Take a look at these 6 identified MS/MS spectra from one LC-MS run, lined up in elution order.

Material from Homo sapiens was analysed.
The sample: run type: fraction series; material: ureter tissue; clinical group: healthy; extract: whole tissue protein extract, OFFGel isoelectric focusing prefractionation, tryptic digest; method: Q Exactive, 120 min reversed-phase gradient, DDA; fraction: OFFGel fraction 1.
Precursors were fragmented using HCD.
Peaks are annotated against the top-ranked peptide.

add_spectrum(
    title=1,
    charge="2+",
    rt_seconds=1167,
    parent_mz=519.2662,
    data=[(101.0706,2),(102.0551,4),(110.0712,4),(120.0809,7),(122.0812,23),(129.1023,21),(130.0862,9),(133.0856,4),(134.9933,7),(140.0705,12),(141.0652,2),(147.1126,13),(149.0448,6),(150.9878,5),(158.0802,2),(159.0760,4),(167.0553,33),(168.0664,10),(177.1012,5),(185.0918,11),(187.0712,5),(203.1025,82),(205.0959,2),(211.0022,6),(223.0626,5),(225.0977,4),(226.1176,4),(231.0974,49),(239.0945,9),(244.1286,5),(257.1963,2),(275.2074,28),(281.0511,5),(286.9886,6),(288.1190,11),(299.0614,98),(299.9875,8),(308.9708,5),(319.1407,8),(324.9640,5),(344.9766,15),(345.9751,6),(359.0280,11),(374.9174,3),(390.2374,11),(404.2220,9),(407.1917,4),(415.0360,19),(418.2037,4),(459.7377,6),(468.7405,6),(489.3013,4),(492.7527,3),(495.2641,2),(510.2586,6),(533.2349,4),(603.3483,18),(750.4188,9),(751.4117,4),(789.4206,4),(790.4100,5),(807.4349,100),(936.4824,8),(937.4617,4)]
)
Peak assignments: 102.0551 -> imm(E), 120.0809 -> imm(F), 129.1023 -> y_1-H2O, 130.0862 -> y_1-NH3, 147.1126 -> y_1, 159.0760 -> EG-CO internal, 177.1012 -> GF-CO internal, 187.0712 -> EG internal, 203.1025 -> a_2, 205.0959 -> GF internal, 231.0974 -> b_2, 244.1286 -> DK internal, 257.1963 -> y_2-H2O, 275.2074 -> y_2, 288.1190 -> b_3, 319.1407 -> GFN internal, 390.2374 -> y_3, 404.2220 -> y_7^2, 459.7377 -> y_8-H2O^2, 468.7405 -> y_8^2, 489.3013 -> y_4, 510.2586 -> parent-H2O^2, 603.3483 -> y_5, 750.4188 -> y_6, 789.4206 -> y_7-H2O, 790.4100 -> y_7-NH3, 807.4349 -> y_7, 936.4824 -> y_8
First choice: TEGFNVDKK, high
Modified residues: none
Molecular formula: C45H72N12O16
Error: -1.0 ppm
Protein: Vitronectin (VTN, P04004)
Location: 29-37
Species: Homo sapiens
Order not fixed by the main ion series: none

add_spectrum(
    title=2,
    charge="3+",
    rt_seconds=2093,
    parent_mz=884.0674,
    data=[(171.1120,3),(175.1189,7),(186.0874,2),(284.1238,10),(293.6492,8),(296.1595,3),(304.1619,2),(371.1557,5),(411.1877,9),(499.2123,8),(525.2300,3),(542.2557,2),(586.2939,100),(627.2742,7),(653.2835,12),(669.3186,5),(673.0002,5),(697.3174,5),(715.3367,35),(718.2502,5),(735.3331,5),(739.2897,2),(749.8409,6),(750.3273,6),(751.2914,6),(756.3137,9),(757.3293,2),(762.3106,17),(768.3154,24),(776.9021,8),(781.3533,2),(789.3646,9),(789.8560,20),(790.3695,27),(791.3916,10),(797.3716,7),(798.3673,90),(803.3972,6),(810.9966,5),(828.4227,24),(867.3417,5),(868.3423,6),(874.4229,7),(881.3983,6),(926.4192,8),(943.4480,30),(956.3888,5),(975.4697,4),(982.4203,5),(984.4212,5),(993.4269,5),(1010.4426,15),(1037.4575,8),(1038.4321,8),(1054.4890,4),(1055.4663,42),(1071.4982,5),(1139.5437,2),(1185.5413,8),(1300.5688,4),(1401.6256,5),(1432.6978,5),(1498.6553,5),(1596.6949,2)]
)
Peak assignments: 171.1120 -> b_2, 175.1189 -> y_1, 186.0874 -> GQ internal, 284.1238 -> PGE internal, 293.6492 -> y_5^2, 296.1595 -> PPT internal, 304.1619 -> y_2, 371.1557 -> PGES internal, 411.1877 -> PPTD internal, 499.2123 -> PGESQ internal, 525.2300 -> PPTDN internal, 586.2939 -> y_5, 627.2742 -> PGESQQ internal, 653.2835 -> PPTDNQ internal, 669.3186 -> b_7, 697.3174 -> y_6-H2O, 715.3367 -> y_6, 749.8409 -> y_13^2, 789.3646 -> y_14-H2O^2, 789.8560 -> y_14-NH3^2, 797.3716 -> b_8, 798.3673 -> y_14^2, 828.4227 -> y_7, 926.4192 -> b_9, 943.4480 -> y_8, 982.4203 -> y_17-H2O^2, 1037.4575 -> b_10-H2O, 1038.4321 -> b_10-NH3, 1054.4890 -> y_9-NH3, 1055.4663 -> b_10, 1071.4982 -> y_9, 1185.5413 -> y_10, 1300.5688 -> y_11, 1401.6256 -> y_12, 1498.6553 -> y_13
First choice: VAPGESQQEEPPTDNQDIEPGQER, high
Modified residues: none
Molecular formula: C108H168N32O46
Error: +0.5 ppm
Protein: P antigen family member 4 (PAGE4, O60829)
Location: 25-48
Species: Homo sapiens
Order not fixed by the main ion series: V1-A2, P3-Q7, P20-Q22

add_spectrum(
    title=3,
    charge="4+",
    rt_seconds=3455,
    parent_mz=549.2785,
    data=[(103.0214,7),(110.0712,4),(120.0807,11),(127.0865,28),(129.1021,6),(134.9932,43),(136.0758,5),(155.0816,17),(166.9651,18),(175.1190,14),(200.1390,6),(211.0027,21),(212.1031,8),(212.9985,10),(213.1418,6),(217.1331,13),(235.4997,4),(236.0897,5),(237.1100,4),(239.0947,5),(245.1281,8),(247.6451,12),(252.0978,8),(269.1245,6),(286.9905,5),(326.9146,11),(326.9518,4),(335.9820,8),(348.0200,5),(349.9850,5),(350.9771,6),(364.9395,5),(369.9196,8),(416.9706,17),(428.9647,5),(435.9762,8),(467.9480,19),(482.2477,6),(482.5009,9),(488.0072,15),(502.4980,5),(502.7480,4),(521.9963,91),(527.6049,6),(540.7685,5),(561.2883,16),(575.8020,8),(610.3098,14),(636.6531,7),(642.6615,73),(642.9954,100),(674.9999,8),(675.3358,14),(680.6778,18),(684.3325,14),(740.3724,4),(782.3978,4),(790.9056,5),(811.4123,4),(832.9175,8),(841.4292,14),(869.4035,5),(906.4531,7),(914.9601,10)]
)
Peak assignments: 120.0807 -> imm(F), 127.0865 -> a_2, 136.0758 -> imm(Y), 155.0816 -> b_2, 175.1190 -> y_1, 247.6451 -> y_3^2, 252.0978 -> b_3-NH3, 269.1245 -> b_3, 482.2477 -> y_15^4, 482.5009 -> y_15^4 iso1, 527.6049 -> y_12^3, 561.2883 -> y_13^3, 575.8020 -> y_8^2, 610.3098 -> y_14^3, 642.6615 -> y_15^3, 642.9954 -> y_15^3 iso1, 680.6778 -> y_16^3, 782.3978 -> y_12-NH3^2, 790.9056 -> y_12^2, 832.9175 -> y_13-NH3^2, 841.4292 -> y_13^2, 906.4531 -> y_14-NH3^2, 914.9601 -> y_14^2
First choice: GPNPFTTLTDRELEEYRR, high
Modified residues: none
Molecular formula: C95H148N28O32
Error: +1.6 ppm
Protein: Alpha-adducin (ADD1, P35611)
Location: 560-577
Species: Homo sapiens
Order not fixed by the main ion series: G1-P2, T7-D10, R11-E15, Y16-R17

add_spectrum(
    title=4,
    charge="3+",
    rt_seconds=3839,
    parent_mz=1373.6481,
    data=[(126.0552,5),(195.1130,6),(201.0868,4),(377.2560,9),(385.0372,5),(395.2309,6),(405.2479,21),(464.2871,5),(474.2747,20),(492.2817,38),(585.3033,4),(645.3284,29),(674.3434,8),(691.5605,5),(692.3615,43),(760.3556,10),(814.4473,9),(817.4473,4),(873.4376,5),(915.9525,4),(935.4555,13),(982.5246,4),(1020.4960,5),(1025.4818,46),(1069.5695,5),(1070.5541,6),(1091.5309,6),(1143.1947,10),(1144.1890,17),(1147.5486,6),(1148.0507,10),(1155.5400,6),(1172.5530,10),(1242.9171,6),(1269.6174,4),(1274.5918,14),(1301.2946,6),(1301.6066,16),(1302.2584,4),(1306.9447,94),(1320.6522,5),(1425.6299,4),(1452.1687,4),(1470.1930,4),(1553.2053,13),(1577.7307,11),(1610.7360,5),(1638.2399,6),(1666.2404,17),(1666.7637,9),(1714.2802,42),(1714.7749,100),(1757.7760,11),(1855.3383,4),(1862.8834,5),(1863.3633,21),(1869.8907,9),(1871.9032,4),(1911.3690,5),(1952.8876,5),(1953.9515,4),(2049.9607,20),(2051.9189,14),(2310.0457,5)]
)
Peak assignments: 201.0868 -> b_2, 405.2479 -> PPPL internal, 492.2817 -> PPPLS internal, 645.3284 -> y_6, 674.3434 -> b_7-H2O, 692.3615 -> b_7, 760.3556 -> y_7, 873.4376 -> y_8, 1020.4960 -> y_9, 1025.4818 -> y_18^2, 1091.5309 -> y_10, 1269.6174 -> b_13, 1274.5918 -> y_35^3, 1306.9447 -> y_36^3, 1320.6522 -> y_12, 1425.6299 -> y_25^2, 1553.2053 -> y_28^2, 1577.7307 -> y_14, 1714.2802 -> y_31^2, 1714.7749 -> y_31^2 iso1, 1757.7760 -> y_32^2, 1862.8834 -> y_34^2, 1911.3690 -> y_35^2, 1952.8876 -> y_17, 2049.9607 -> y_18
First choice: EAPPPLSPPQPASPAEEDKMPPYDEQTQAFIDAAQEAR, fairly high
Modified residues: none
Molecular formula: C180H272N46O63S
Error: +0.2 ppm
Protein: Glucosidase 2 subunit beta (PRKCSH, P14314)
Location: 337-374
Species: Homo sapiens
Order not fixed by the main ion series: E1-A2, P5-L6, P8-Q10, P11-S13, P14-M20, P22-D24, E25-Q26, T27-Q28, A33-R38

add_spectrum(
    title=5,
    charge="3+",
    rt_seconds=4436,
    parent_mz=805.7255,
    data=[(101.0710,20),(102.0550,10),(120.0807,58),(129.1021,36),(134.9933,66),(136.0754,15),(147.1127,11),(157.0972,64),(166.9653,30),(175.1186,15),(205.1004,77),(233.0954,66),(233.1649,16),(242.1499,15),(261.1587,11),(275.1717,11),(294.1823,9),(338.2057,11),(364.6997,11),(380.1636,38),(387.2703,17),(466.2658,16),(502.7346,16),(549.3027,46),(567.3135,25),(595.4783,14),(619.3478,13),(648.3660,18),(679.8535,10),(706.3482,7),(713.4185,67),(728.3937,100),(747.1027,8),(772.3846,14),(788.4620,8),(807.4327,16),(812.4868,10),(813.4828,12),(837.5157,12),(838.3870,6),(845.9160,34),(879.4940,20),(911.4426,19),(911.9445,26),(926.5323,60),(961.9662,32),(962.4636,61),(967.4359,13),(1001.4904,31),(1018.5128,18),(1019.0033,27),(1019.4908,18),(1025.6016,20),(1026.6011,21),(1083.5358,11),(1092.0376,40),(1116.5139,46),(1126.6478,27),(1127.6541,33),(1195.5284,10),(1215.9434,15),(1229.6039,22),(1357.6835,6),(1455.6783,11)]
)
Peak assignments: 102.0550 -> imm(E), 120.0807 -> imm(F), 175.1186 -> y_1, 205.1004 -> a_2, 233.0954 -> b_2, 364.6997 -> y_6^2, 380.1636 -> b_3, 387.2703 -> y_3, 728.3937 -> y_6, 772.3846 -> y_14^2, 845.9160 -> y_15^2, 911.4426 -> y_16^2, 911.9445 -> y_16^2 iso1, 961.9662 -> y_17^2, 962.4636 -> y_17^2 iso1, 1001.4904 -> y_9, 1018.5128 -> y_18^2, 1083.5358 -> y_19-NH3^2, 1092.0376 -> y_19^2, 1116.5139 -> y_10, 1229.6039 -> y_11, 1357.6835 -> y_12
First choice: TMFLTMFGEKLN[+0.9840]GTDPEDVIR, high
Modified residues: deamidation on N12
Molecular formula: C106H167N25O35S2
Error: +2.0 ppm
Order not fixed by the main ion series: T1-M2, G8-E9, G13-D15, P16-D18, V19-I20

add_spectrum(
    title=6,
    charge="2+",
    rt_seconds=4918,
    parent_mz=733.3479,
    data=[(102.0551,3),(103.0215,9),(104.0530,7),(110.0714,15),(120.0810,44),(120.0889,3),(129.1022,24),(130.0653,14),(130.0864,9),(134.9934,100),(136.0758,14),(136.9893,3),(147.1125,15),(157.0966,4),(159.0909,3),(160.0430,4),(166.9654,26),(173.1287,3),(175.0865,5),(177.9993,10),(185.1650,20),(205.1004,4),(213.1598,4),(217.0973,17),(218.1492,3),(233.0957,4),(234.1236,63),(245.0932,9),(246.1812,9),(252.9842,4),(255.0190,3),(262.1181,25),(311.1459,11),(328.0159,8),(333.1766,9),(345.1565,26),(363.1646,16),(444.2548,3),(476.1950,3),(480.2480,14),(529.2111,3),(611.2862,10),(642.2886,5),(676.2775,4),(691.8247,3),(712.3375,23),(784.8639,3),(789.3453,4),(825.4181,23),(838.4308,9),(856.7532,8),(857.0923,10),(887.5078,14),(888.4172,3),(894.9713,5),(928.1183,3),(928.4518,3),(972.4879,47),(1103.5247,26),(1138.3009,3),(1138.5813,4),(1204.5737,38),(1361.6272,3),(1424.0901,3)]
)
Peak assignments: 102.0551 -> imm(E), 104.0530 -> imm(M), 120.0810 -> imm(F), 129.1022 -> y_1-H2O, 130.0864 -> y_1-NH3, 147.1125 -> y_1, 205.1004 -> TM-CO internal, 233.0957 -> TM internal, 234.1236 -> a_2, 245.0932 -> b_2-NH3, 262.1181 -> b_2, 333.1766 -> y_3, 345.1565 -> b_3-H2O, 363.1646 -> b_3, 476.1950 -> b_4-H2O, 480.2480 -> y_4, 611.2862 -> y_5, 712.3375 -> y_6, 825.4181 -> y_7, 972.4879 -> y_8, 1103.5247 -> y_9, 1204.5737 -> y_10
First choice: NFTMFLTMFGEK, high
Modified residues: none
Molecular formula: C68H100N14O18S2
Error: +2.1 ppm
Order not fixed by the main ion series: N1-F2, G10-E11